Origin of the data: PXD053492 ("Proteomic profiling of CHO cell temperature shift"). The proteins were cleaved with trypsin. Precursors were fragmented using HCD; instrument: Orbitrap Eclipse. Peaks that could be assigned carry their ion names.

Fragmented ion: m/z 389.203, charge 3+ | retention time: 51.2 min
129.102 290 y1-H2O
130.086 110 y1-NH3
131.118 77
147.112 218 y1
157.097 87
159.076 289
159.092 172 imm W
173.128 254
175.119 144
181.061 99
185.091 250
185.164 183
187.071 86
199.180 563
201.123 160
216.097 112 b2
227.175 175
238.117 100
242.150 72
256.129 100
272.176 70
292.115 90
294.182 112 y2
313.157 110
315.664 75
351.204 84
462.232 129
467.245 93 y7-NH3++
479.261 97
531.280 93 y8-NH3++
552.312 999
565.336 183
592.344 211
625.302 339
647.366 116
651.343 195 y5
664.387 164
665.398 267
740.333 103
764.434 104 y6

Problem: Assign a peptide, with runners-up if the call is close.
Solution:
* SQWLNDKFK | confident, 99%